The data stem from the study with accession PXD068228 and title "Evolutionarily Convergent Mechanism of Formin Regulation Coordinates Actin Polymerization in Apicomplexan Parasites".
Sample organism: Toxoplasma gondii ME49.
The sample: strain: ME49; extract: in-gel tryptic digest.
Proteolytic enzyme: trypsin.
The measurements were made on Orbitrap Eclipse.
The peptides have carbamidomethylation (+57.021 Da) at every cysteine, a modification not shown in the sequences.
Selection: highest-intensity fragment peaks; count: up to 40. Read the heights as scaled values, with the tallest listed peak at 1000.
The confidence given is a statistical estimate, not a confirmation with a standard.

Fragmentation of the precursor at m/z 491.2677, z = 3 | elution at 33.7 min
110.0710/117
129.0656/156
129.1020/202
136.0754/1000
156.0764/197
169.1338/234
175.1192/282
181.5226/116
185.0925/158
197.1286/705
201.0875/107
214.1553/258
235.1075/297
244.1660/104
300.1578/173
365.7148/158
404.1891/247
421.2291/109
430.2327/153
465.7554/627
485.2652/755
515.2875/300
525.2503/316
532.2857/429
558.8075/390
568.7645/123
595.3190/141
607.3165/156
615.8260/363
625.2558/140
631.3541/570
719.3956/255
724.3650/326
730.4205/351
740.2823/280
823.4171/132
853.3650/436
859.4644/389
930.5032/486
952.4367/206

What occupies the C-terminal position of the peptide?
Arginine, R.

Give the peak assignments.
  175.1192 y1
  404.1891 y3
  532.2857 y4
  631.3541 y5
  730.4205 y6
  365.7148 y6²⁺
  859.4644 y7
  430.2327 y7²⁺
  930.5032 y8
  465.7554 y8²⁺
  515.2875 y9²⁺
  558.8075 y10²⁺
  615.8260 y11²⁺
  421.2291 y7-H2O²⁺
  607.3165 y11-NH3²⁺
  595.3190 b6-H2O
  724.3650 b7-H2O
  214.1553 a2
  485.2652 parent-H2O³⁺
  201.0875 int(AE)
  300.1578 int(VAE)

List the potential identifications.
1) QINSVAEVVKNDR: 99%

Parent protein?
Rhoptry neck protein 2 (RON2, B6KV60), residues 1054 to 1066.